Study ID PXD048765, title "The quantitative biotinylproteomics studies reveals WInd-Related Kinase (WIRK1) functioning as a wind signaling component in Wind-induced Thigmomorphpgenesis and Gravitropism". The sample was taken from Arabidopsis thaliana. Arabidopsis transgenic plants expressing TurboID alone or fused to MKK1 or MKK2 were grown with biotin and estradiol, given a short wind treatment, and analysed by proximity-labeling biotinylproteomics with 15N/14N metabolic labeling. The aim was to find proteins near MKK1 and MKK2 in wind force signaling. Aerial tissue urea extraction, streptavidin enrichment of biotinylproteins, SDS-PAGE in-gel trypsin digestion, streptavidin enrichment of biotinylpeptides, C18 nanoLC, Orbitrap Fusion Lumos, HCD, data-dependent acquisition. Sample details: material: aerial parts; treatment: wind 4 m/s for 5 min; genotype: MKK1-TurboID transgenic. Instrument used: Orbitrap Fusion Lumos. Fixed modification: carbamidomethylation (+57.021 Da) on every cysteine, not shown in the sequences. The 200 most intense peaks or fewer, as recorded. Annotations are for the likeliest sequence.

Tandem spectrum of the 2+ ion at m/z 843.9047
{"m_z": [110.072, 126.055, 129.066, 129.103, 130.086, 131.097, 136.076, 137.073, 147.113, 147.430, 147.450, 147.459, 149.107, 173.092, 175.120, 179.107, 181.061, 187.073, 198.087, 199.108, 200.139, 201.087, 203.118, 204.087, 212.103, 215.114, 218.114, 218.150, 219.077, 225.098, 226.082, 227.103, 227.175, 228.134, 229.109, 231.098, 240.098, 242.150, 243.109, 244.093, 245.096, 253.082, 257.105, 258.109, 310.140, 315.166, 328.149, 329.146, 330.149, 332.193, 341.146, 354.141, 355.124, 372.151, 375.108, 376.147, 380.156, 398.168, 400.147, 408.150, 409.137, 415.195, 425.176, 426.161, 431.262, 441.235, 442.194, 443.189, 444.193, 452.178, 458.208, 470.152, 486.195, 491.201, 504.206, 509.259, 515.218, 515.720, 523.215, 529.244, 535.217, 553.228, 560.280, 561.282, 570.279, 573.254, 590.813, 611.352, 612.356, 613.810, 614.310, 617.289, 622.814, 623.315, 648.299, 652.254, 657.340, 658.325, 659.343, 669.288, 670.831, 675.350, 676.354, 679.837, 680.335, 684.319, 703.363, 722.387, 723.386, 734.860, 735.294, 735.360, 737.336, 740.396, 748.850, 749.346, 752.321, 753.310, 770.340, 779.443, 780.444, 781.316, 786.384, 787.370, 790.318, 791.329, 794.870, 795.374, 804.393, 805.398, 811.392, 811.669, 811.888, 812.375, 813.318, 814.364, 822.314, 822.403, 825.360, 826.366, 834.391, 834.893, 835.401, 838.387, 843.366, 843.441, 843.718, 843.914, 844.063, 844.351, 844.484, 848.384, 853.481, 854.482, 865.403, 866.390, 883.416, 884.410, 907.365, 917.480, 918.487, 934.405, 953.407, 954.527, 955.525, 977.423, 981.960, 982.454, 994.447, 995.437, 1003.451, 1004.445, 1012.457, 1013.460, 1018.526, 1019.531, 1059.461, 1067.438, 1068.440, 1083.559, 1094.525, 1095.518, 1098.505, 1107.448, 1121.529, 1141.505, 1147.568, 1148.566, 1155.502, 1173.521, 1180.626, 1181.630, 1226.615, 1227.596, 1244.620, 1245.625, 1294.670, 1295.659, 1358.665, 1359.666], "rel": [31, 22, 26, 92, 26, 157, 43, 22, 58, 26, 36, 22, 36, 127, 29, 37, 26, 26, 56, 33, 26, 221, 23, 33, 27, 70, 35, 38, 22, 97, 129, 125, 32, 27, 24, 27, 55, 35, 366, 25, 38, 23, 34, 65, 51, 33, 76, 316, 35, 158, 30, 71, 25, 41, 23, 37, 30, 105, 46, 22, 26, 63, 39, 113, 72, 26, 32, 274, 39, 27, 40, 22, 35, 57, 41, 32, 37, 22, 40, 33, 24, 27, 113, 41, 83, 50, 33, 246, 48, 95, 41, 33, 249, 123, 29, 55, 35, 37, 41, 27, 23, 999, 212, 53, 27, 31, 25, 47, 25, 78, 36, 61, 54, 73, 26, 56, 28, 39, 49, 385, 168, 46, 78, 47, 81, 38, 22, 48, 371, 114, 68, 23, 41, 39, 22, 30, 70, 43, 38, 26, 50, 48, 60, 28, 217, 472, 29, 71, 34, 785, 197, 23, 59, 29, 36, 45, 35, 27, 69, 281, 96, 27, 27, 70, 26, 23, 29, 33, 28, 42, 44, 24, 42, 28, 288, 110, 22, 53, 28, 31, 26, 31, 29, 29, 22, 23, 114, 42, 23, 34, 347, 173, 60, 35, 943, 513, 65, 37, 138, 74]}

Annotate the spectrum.
147.113 = y1, 218.150 = y2, 332.193 = y3, 431.262 = y4, 675.350 = y6, 804.393 = y7, 917.480 = y8, 1018.526 = y9, 1147.568 = y10, 1244.620 = y11, 622.814 = y11++, 1358.665 = y12, 679.837 = y12++, 201.087 = b2, 329.146 = b3, 443.189 = b4, 669.288 = b6, 770.340 = b7, 883.416 = b8, 1012.457 = b9, 129.103 = y1-H2O, 130.086 = y1-NH3, 200.139 = y2-H2O, 315.166 = y3-NH3, 611.352 = y6-CH4SO, 658.325 = y6-NH3, 740.396 = y7-CH4SO, 786.384 = y7-H2O, 787.370 = y7-NH3, 853.481 = y8-CH4SO, 954.527 = y9-CH4SO, 1083.559 = y10-CH4SO, 1180.626 = y11-CH4SO, 1226.615 = y11-H2O, 1227.596 = y11-NH3, 590.813 = y11-CH4SO++, 613.810 = y11-H2O++, 1294.670 = y12-CH4SO, 670.831 = y12-H2O++, 734.860 = y13-H2O++, 425.176 = b4-H2O, 426.161 = b4-NH3, 523.215 = b5-NH3, 652.254 = b6-NH3, 752.321 = b7-H2O, 753.310 = b7-NH3, 865.403 = b8-H2O, 866.390 = b8-NH3, 994.447 = b9-H2O, 995.437 = b9-NH3, 173.092 = a2, 415.195 = a4, 843.914 = precursor++, 199.108 = int PE-CO, 212.103 = int NP, 215.114 = int QN-CO, 227.103 = int PE, 231.098 = int ET, 240.098 = int EQ-H2O, 243.109 = int QN, 245.096 = int PM(ox), 258.109 = int EQ, 310.140 = int PET-H2O, 328.149 = int PET, 341.146 = int NPE, 354.141 = int EQN-H2O, 372.151 = int EQN, 441.235 = int PETL, 442.194 = int NPET, 458.208 = int PM(ox)VN, 529.244 = int PM(ox)VNA, 570.279 = int PETLE, 330.149 = b3 M+1, 444.193 = b4 M+1, 612.356 = y6-CH4SO M+1, 614.310 = y11-H2O++ M+1, 623.315 = y11++ M+1, 676.354 = y6 M+1, 680.335 = y12++ M+1, 735.360 = y13-H2O++ M+1, 805.398 = y7 M+1, 854.482 = y8-CH4SO M+1, 884.410 = b8 M+1, 918.487 = y8 M+1, 955.525 = y9-CH4SO M+1, 1013.460 = b9 M+1, 1019.531 = y9 M+1, 1148.566 = y10 M+1, 1181.630 = y11-CH4SO M+1, 1245.625 = y11 M+1, 1295.659 = y12-CH4SO M+1, 1359.666 = y12 M+1

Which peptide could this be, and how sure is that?
- AEQNPETLEPM(ox)VNAK (prob. 0.99)

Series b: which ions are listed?
b2, b3, b4, b6, b7, b8 and b9.

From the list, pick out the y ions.
y1, y2, y3, y4, y6, y7, y8, y9, y10, y11 and y12.